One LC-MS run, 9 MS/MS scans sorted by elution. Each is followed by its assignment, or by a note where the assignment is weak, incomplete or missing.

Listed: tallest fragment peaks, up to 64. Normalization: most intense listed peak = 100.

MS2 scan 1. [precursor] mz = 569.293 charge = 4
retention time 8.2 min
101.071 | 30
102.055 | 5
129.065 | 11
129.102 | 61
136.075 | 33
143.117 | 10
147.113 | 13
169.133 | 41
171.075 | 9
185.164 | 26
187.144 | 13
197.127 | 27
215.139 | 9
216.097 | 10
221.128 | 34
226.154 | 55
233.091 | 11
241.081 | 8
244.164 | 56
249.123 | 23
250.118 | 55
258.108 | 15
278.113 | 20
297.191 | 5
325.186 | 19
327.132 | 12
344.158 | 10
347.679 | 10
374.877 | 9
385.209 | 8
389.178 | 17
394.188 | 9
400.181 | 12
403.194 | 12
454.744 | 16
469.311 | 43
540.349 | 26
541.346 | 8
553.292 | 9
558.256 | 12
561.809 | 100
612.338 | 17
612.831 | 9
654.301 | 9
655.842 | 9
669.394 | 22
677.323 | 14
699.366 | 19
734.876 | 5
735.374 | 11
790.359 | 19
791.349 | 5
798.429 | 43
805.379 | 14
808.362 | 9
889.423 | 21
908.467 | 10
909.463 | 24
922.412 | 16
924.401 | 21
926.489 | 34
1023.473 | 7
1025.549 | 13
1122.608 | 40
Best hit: NYKPSSQASSTPVQEEAPKPK selected as M+1 (high)
Modifications: none
Cleavages seen: 15 of 20
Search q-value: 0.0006
Taxon: Dictyostelium discoideum
Residues the ladder does not order: N1-Y2, K3-S6, P18-K19
Identified fragments: Q immonium at 101.071 | E immonium at 102.055 | y_1-H2O at 129.102 | Y immonium at 136.075 | y_1 at 147.113 | internal-PV-CO at 169.133 | internal-PV at 197.127 | internal-SQ at 216.097 | y_2-H2O at 226.154 | y_2 at 244.164 | a_2 at 250.118 | internal-QE at 258.108 | b_2 at 278.113 | internal-APK at 297.191 | internal-PVQ at 325.186 | y_10^3 at 374.877 | internal-STPV at 385.209 | b_3-NH3 at 389.178 | b_7-H2O^2 at 394.188 | internal-PSSQ at 400.181 | b_7^2 at 403.194 | y_8-H2O^2 at 454.744 | y_4 at 469.311 | y_5 at 540.349 | y_10-NH3^2 at 553.292 | y_10^2 at 561.809 | y_11^2 at 612.338 | y_12^2 at 655.842 | y_6 at 669.394 | b_6 at 677.323 | y_13^2 at 699.366 | y_14^2 at 734.876 | y_14^2 isotope at 735.374 | y_7 at 798.429 | b_7 at 805.379 | y_8-NH3 at 909.463 | y_8 at 926.489 | y_9 at 1025.549 | y_10 at 1122.608

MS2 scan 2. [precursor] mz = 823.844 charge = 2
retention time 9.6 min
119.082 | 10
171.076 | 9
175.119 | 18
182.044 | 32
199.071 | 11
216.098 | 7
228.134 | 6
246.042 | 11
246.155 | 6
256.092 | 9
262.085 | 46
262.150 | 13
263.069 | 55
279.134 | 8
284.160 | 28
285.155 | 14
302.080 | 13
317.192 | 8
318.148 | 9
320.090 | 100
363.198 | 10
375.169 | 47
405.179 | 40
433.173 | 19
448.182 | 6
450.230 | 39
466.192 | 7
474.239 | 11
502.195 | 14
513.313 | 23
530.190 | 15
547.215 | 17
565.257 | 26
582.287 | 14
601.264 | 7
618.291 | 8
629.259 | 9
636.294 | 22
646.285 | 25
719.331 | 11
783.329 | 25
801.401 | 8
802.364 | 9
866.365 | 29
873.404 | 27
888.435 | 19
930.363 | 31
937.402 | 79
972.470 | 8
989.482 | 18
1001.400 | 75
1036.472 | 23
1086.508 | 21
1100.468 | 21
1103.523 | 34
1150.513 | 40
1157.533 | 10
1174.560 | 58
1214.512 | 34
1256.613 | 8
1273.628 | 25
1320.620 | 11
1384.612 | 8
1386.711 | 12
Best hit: DM[+15.9949]GLNVAM[+31.9898]MADSTSR (low); alternatively DM[+15.9949]GLNVAMM[+31.9898]ADSTSR (low)
Taxon: Dictyostelium discoideum
Identified fragments for the leading candidate: y_1 at 175.119 | b_2-CH4SO at 199.071 | internal-LN at 228.134 | b_3-CH4SO at 256.092 | y_2 at 262.150 | b_2 at 263.069 | internal-GLN at 285.155 | b_3-H2O at 302.080 | internal-M[+15.9949]GL at 318.148 | b_3 at 320.090 | y_3 at 363.198 | y_7-H2O^2 at 375.169 | a_4 at 405.179 | b_4 at 433.173 | internal-NVAM[+31.9898] at 448.182 | y_4 at 450.230 | b_5-NH3 at 530.190 | b_5 at 547.215 | y_5 at 565.257 | b_6-CH4SO at 582.287 | a_6 at 618.291 | b_6-NH3 at 629.259 | y_6 at 636.294 | b_6 at 646.285 | y_8 at 930.363 | y_9 at 1001.400 | y_10 at 1100.468 | y_11 at 1214.512 | y_13 at 1384.612

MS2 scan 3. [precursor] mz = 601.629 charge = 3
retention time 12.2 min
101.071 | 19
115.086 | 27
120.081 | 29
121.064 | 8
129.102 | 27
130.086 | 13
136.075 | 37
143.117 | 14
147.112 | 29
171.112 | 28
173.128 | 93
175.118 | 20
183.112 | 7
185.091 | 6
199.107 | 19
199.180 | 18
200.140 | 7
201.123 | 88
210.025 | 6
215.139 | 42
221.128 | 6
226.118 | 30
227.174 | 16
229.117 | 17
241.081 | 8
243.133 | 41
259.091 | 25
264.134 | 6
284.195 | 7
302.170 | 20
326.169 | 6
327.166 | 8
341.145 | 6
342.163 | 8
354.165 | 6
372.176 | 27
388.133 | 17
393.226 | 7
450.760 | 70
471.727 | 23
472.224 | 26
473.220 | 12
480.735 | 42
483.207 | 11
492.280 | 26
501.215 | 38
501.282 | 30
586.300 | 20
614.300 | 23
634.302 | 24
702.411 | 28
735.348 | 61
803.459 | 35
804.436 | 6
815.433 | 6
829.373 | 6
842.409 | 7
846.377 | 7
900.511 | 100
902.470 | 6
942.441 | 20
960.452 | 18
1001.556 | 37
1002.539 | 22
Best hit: IEEEIIDPQTGEETAK selected as M+1 (high)
Modifications: none
Cleavages seen: 8 of 15
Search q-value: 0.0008
Taxon: Dictyostelium discoideum
Residues the ladder does not order: I1-E2, I6-D7, P8-Q9, G11-A15
Identified fragments: Q immonium at 101.071 | y_1-H2O at 129.102 | y_1-NH3 at 130.086 | y_1 at 147.112 | y_2-H2O at 200.140 | y_2-NH3 at 201.123 | a_2 at 215.139 | b_2 at 243.133 | y_3-NH3 at 302.170 | internal-IDP at 326.169 | internal-PQT at 327.166 | internal-DPQ at 341.145 | b_3-H2O at 354.165 | b_3 at 372.176 | internal-EEE at 388.133 | y_9-H2O^2 at 471.727 | y_9-NH3^2 at 472.224 | a_4 at 473.220 | y_9^2 at 480.735 | b_4-H2O at 483.207 | b_4 at 501.215 | b_5 at 614.300 | y_6 at 634.302 | y_7 at 735.348 | b_7 at 842.409 | y_8-NH3 at 846.377 | y_9-H2O at 942.441 | y_9 at 960.452

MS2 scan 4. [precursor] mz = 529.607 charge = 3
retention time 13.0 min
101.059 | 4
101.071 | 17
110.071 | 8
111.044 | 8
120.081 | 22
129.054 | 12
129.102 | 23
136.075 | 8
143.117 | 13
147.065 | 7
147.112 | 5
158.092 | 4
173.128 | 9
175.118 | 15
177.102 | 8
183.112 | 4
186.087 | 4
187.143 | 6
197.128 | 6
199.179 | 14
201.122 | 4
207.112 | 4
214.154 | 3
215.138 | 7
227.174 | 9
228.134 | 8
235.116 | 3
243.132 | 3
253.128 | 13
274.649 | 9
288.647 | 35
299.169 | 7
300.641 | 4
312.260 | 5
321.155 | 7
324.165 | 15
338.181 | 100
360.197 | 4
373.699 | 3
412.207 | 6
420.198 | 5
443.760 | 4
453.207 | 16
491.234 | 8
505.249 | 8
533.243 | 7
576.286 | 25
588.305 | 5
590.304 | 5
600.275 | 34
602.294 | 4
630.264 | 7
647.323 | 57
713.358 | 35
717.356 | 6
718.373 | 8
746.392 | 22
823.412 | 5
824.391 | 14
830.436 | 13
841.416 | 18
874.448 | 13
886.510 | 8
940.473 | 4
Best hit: VPH[+57.0215]NAAVQIFDYR (low); alternatively [+57.0215]-VPHNAAVQIFDYR (very low)
Identified fragments for the leading candidate: Q immonium at 101.071 | H immonium at 110.071 | F immonium at 120.081 | Y immonium at 136.075 | y_1-NH3 at 158.092 | y_1 at 175.118 | internal-NA at 186.087 | b_2 at 197.128 | internal-VQ at 228.134 | b_4^2 at 253.128 | b_5^2 at 288.647 | internal-AVQ at 299.169 | y_4^2 at 300.641 | y_2-NH3 at 321.155 | b_6^2 at 324.165 | y_2 at 338.181 | b_7^2 at 373.699 | y_6-H2O^2 at 412.207 | y_3 at 453.207 | b_4 at 505.249 | b_5 at 576.286 | y_4 at 600.275 | b_6 at 647.323 | y_5 at 713.358 | b_7 at 746.392 | y_6-H2O at 823.412 | y_6-NH3 at 824.391 | y_6 at 841.416 | b_8 at 874.448

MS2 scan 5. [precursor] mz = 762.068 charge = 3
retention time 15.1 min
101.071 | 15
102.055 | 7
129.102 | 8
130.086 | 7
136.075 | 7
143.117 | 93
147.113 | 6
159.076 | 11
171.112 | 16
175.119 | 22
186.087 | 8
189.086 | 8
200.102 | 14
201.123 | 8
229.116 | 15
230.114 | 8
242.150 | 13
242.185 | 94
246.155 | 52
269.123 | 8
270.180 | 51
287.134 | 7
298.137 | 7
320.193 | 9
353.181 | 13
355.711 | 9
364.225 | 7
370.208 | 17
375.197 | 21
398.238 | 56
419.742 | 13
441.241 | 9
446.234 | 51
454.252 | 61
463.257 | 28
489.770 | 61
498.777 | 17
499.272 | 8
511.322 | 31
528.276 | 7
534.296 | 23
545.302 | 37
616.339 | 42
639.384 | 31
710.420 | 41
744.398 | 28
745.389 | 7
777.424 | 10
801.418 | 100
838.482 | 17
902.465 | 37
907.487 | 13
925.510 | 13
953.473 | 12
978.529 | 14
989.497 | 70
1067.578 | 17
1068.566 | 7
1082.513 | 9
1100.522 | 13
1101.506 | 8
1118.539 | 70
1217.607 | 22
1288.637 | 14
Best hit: [+57.0215]-LVQLQAQSAAVESTGQAVAEAR (medium)
Identified fragments: Q immonium at 101.071 | E immonium at 102.055 | a_1 at 143.117 | internal-SA at 159.076 | b_1 at 171.112 | y_1 at 175.119 | internal-GQ at 186.087 | internal-ST at 189.086 | internal-QA at 200.102 | internal-VE-CO at 201.123 | internal-VE at 229.116 | internal-SAA at 230.114 | internal-QL at 242.150 | a_2 at 242.185 | y_2 at 246.155 | internal-AQS-H2O at 269.123 | b_2 at 270.180 | internal-AQS at 287.134 | internal-QLQ at 370.208 | y_3 at 375.197 | b_3 at 398.238 | internal-QLQA at 441.241 | y_4 at 446.234 | b_4 at 511.322 | y_5-NH3 at 528.276 | y_5 at 545.302 | y_6 at 616.339 | b_5 at 639.384 | b_6 at 710.420 | y_7 at 744.398 | y_8 at 801.418 | b_7 at 838.482 | y_9 at 902.465 | b_8 at 925.510 | b_9-H2O at 978.529 | y_10 at 989.497 | b_10 at 1067.578 | y_11-H2O at 1100.522 | y_11-NH3 at 1101.506 | y_11 at 1118.539 | y_12 at 1217.607 | y_13 at 1288.637

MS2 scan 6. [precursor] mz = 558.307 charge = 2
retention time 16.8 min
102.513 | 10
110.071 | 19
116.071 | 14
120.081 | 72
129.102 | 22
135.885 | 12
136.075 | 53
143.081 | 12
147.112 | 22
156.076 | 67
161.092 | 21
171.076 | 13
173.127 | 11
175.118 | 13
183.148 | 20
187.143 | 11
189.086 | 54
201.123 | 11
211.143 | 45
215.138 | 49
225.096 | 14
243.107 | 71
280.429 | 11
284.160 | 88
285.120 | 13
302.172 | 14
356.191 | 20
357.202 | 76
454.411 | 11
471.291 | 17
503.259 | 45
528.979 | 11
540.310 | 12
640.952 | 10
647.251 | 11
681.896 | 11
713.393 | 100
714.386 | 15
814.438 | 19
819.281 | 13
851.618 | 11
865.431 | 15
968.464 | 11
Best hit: TSLTPLFLSH (high)
Modifications: none
Cleavages seen: 7 of 9
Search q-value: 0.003
Taxon: Dictyostelium discoideum
Residues the ladder does not order: T1-S2, P5-L6
Identified fragments: H immonium at 110.071 | F immonium at 120.081 | y_1 at 156.076 | a_2 at 161.092 | b_2-H2O at 171.076 | internal-SL-CO at 173.127 | internal-PL-CO at 183.148 | internal-LT-CO at 187.143 | b_2 at 189.086 | internal-SL at 201.123 | internal-PL at 211.143 | internal-LT at 215.138 | y_2-H2O at 225.096 | y_2 at 243.107 | b_3-H2O at 284.160 | b_3 at 302.172 | y_3 at 356.191 | y_6^2 at 357.202 | internal-PLFL at 471.291 | y_4 at 503.259 | y_6 at 713.393 | y_7 at 814.438

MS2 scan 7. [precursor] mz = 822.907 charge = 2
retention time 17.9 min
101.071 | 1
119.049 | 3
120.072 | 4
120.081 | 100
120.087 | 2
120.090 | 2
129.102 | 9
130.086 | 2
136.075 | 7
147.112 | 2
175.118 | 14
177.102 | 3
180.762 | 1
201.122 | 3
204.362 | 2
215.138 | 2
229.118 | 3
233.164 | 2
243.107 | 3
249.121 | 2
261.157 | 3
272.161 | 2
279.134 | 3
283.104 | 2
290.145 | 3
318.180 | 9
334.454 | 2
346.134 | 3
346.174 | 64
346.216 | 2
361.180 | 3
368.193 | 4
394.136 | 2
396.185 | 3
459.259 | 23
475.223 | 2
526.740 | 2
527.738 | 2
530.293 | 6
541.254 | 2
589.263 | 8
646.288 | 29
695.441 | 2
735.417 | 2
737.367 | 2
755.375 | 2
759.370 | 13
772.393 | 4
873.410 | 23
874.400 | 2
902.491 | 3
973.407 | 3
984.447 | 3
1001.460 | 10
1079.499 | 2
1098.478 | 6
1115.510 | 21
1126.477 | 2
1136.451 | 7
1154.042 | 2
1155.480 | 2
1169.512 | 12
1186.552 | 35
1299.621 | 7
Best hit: [+27.9949]-GLFIANQNIGNNADR (fairly high)
Modifications: formylation on the N-terminus
Cleavages seen: 12 of 14
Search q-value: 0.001
Taxon: Dictyostelium discoideum
Residues the ladder does not order: G1-F3
Identified fragments: Q immonium at 101.071 | F immonium at 120.081 | y_1 at 175.118 | internal-LF-CO at 233.164 | internal-NQ at 243.107 | internal-LF at 261.157 | y_2 at 290.145 | a_3 at 318.180 | b_3 at 346.174 | y_3 at 361.180 | b_4 at 459.259 | y_4 at 475.223 | b_5 at 530.293 | y_5 at 589.263 | y_6 at 646.288 | b_7-NH3 at 755.375 | y_7 at 759.370 | b_7 at 772.393 | y_8 at 873.410 | y_9-NH3 at 984.447 | y_9 at 1001.460 | y_10-NH3 at 1098.478 | y_10 at 1115.510 | y_11-NH3 at 1169.512 | y_11 at 1186.552 | y_12 at 1299.621

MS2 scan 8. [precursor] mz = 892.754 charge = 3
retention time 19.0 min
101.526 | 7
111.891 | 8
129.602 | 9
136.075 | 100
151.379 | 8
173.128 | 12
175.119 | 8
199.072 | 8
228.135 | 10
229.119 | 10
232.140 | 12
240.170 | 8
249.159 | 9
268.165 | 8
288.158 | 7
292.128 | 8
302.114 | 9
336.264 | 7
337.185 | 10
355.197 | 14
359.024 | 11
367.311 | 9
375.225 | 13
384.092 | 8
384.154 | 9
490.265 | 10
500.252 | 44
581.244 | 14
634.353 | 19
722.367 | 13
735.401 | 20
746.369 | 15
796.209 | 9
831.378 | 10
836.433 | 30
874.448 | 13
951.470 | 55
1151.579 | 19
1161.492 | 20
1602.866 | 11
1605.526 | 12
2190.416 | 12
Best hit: YGYTQQYQEIYSSIDTTSTTIGR selected as M+1 (fairly high)
Modifications: none
Cleavages seen: 9 of 22
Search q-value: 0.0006
Taxon: Dictyostelium discoideum
Residues the ladder does not order: Y1-Y3, T4-E9, I10-S12, S13-I14, S18-I21
Identified fragments: Y immonium at 136.075 | y_1 at 175.119 | internal-ID at 229.119 | y_2 at 232.140 | internal-QY at 292.128 | b_3 at 384.154 | y_6 at 634.353 | y_7 at 735.401 | y_8 at 836.433 | y_9 at 951.470 | y_11 at 1151.579 | b_9 at 1161.492

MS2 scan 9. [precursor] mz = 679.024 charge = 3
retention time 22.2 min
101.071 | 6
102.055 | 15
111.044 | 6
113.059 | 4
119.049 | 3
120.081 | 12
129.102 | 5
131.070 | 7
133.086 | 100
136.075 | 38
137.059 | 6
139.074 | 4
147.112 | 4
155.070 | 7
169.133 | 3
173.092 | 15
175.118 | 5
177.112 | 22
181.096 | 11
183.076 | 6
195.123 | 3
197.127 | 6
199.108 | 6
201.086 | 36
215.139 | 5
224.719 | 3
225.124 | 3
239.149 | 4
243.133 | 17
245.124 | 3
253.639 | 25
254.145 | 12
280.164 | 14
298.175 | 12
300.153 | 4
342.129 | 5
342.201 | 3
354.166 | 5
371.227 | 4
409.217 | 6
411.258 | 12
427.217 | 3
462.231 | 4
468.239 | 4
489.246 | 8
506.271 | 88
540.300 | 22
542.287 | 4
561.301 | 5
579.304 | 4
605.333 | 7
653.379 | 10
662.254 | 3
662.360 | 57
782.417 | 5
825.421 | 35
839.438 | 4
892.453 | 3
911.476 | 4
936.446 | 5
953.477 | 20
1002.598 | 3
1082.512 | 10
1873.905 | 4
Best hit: EAVPTVLELEQYGVPFSR selected as M+1 (high)
Modifications: none
Cleavages seen: 11 of 17
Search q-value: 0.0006
Taxon: Dictyostelium discoideum
Residues the ladder does not order: E1-A2, P4-E8, F16-S17
Identified fragments: Q immonium at 101.071 | a_1 at 102.055 | F immonium at 120.081 | Y immonium at 136.075 | internal-VP-CO at 169.133 | a_2 at 173.092 | y_1 at 175.118 | internal-PT-H2O at 181.096 | b_2-H2O at 183.076 | internal-VP at 197.127 | internal-PT at 199.108 | b_2 at 201.086 | internal-LE-CO at 215.139 | internal-LE-H2O at 225.124 | internal-LE at 243.133 | y_2-NH3 at 245.124 | y_4^2 at 253.639 | internal-VPT-H2O at 280.164 | internal-VPT at 298.175 | b_3 at 300.153 | internal-VLE at 342.201 | y_3 at 409.217 | internal-PTVL at 411.258 | y_8-H2O^2 at 468.239 | y_4-NH3 at 489.246 | y_4 at 506.271 | internal-PTVLE at 540.300 | b_6-H2O at 579.304 | y_5 at 605.333 | internal-PTVLEL at 653.379 | y_6 at 662.360 | y_7 at 825.421 | b_8 at 839.438 | y_8-NH3 at 936.446 | y_8 at 953.477 | y_9 at 1082.512

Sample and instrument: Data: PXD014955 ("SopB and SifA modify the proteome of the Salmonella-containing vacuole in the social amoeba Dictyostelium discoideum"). Species listed for the study: Dictyostelium discoideum and Salmonella enterica subsp. enterica serovar Typhimurium str. 14028S. The sample: fraction: gel slice 4. The digesting enzyme was trypsin. Instrument used: Q Exactive. Fragmentation used: HCD.